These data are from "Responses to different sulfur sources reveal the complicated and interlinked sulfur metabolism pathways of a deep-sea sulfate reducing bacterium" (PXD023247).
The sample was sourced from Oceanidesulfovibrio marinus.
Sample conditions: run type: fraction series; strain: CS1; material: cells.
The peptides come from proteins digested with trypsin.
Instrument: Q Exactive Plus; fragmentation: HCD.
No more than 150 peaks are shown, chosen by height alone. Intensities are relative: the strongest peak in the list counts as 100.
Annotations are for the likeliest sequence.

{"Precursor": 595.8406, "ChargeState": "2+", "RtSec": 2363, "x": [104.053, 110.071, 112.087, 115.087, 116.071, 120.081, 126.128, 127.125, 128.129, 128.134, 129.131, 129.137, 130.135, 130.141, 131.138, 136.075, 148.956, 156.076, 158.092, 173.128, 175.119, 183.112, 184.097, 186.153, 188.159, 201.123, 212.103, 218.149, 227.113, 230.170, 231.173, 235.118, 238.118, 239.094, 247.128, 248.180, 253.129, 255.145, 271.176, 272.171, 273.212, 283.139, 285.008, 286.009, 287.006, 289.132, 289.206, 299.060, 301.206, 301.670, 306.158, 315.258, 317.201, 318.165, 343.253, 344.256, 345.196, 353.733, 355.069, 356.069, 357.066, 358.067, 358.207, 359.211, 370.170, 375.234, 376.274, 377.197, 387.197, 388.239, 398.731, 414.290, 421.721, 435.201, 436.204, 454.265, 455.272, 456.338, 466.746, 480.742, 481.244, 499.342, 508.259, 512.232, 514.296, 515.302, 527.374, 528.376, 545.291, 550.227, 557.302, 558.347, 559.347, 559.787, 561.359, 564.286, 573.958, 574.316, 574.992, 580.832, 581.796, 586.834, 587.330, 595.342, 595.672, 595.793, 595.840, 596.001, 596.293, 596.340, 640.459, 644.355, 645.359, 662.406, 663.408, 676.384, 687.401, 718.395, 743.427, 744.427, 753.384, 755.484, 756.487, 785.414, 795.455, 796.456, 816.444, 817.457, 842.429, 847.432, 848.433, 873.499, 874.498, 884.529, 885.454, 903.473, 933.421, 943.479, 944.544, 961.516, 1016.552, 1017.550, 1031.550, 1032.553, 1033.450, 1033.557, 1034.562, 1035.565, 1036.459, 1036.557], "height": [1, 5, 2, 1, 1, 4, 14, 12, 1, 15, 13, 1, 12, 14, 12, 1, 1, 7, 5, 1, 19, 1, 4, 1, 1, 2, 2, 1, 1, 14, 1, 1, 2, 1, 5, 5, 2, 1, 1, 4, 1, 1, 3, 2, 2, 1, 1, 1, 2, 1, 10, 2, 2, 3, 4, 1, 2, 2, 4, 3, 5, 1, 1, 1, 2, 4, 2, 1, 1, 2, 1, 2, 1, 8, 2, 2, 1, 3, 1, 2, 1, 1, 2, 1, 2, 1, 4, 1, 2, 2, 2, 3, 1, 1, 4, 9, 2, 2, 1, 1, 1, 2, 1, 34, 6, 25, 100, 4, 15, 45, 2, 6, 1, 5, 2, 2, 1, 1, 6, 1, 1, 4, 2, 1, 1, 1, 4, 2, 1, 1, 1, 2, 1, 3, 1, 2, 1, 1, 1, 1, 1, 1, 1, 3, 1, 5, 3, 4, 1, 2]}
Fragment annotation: y(1) (175.119) | y(3) (375.234) | b(1) (317.201) | b(2) (388.239) | b(3) (574.316) | b(4) (687.401) | b(5) (816.444) | b(6) (903.473) | b(7) (1016.552) | y(1)-NH3 (158.092) | y(2)-NH3 (271.176) | y(3)-NH3 (358.207) | a(1) (289.206) | precursor-H2O++ (586.834) | precursor++ (595.840) | R-NH3 immonium (112.087) | whole tag (230.170) | tag reporter (126.128) | tag reporter (127.125) | tag reporter (128.129) | tag reporter (128.134) | tag reporter (129.131) | tag reporter (129.137) | tag reporter (130.135) | tag reporter (130.141) | tag reporter (131.138) | whole tag 13C (231.173) | precursor++ 13C (596.340) | b(7) 13C (1017.550)
Leading candidate: [TMT6plex]-SAWLESLR (prob. 0.98)
Mods: a TMT 6/10/11-plex tag on the N-terminus | Protein's organism: Oceanidesulfovibrio marinus | Neutral mass: 1189.667 Da | Order not fixed by the main ion series: none